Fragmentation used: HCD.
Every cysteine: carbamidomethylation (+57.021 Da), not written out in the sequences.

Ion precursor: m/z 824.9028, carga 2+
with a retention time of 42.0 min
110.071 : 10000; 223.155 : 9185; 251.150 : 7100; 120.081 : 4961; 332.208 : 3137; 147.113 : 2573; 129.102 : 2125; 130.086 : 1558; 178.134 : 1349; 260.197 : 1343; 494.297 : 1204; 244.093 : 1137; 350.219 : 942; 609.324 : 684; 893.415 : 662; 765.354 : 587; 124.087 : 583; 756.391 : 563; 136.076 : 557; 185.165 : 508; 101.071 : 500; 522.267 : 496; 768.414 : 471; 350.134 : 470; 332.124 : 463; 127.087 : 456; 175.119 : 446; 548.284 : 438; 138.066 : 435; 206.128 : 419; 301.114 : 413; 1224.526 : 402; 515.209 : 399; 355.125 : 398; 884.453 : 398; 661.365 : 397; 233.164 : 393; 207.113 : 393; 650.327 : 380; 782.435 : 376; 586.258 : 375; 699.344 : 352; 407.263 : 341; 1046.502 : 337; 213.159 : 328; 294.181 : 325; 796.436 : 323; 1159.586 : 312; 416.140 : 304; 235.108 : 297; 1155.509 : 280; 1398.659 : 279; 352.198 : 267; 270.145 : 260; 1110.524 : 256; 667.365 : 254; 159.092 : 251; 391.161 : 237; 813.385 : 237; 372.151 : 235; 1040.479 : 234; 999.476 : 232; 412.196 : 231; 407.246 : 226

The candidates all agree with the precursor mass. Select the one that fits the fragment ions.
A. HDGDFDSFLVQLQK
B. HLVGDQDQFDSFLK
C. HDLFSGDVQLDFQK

Best fit: B
The matched b and y ions number 1 for A, 17 for B and 1 for C.

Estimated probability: 0.99
Fragment assignments: 101.071: imm Q; 110.071: imm H; 120.081: imm F; 129.102: y1-H2O; 130.086: y1-NH3; 147.113: y1; 185.165: int. LV-CO; 207.113: int. SF-CO; 213.159: int. LV; 223.155: a2; 235.108: int. SF; 244.093: int. DQ; 251.150: b2; 260.197: y2; 301.114: int. GDQ; 332.124: int. FDS-H2O; 332.208: b3-H2O; 350.134: int. FDS; 350.219: b3; 372.151: int. QDQ; 391.161: int. DQF; 407.263: y3; 416.140: int. GDQD; 494.297: y4; 522.267: b5; 609.324: y5; 650.327: b6; 756.391: y6; 765.354: b7; 884.453: y7; 893.415: b8; 999.476: y8; 1040.479: b9; 1155.509: b10; 1224.526: b11-H2O; 1398.659: y12